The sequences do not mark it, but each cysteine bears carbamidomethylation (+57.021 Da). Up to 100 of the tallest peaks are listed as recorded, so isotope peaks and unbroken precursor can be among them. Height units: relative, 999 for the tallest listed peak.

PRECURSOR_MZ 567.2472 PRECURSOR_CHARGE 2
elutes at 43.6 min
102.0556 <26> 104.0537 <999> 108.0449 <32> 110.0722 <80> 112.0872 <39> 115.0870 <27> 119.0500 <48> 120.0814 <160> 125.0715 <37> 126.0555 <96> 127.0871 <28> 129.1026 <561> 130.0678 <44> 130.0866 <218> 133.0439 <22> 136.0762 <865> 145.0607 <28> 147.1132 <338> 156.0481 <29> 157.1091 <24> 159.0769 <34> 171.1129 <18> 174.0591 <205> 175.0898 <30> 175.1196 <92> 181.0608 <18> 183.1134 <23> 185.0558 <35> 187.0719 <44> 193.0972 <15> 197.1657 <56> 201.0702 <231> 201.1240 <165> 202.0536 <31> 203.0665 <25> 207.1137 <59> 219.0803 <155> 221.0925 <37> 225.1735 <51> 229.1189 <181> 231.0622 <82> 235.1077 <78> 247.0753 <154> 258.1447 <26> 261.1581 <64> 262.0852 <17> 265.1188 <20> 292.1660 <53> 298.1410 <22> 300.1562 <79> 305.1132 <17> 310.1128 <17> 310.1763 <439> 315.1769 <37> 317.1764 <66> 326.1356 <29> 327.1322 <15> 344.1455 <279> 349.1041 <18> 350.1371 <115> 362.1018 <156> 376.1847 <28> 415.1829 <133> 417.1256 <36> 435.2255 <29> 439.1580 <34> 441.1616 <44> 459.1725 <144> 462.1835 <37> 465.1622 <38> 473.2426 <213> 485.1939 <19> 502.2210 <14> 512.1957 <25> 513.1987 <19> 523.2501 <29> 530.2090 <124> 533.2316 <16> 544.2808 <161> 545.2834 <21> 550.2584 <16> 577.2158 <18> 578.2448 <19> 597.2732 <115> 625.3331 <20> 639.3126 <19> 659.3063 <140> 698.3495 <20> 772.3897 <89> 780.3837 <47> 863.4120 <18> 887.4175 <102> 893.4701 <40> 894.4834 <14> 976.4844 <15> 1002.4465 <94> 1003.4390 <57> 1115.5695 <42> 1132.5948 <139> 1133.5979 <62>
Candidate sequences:
1) MDDLDAYYK, secure, 99%
Formula: C50H72N10O18S
Calculated mass: 1132.4747 Da
Matched intensity: 67%
Source protein: protein-glutamate O-methyltransferase (HMPREF9195_01479, A0AA87NST8)
Protein positions: 46-54
Observed mass: 1132.480 Da
Peak labels: 147.11: y1 | 310.18: y2 | 473.24: y3 | 544.28: y4 | 659.31: y5 | 772.39: y6 | 887.42: y7 | 1002.45: y8 | 247.08: b2 | 362.10: b3 | 129.10: y1-H2O | 130.09: y1-NH3 | 292.17: y2-H2O | 219.08: a2 | 159.08: DA-CO internal | 187.07: DA internal | 201.12: DL-CO internal | 203.07: DD-CO internal | 207.11: AY-CO internal | 229.12: DL internal | 231.06: DD internal | 235.11: AY internal | 300.16: LDA internal | 327.13: YY internal | 344.15: DDL internal | 350.14: DAY internal | 415.18: DLDA internal | 459.17: DDLD internal | 513.20: DAYY internal | 104.05: imm(M) | 136.08: imm(Y) | 545.28: y4 13C
Probable second peptide in the scan: KILSGLFDGGK (2+), giving 261.16: y3 | 376.18: y4 | 523.25: y5 | 893.47: y9

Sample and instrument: Conditions of this sample: material: cell pellet. Peptides were generated by digestion with trypsin. The instrument used was Q Exactive.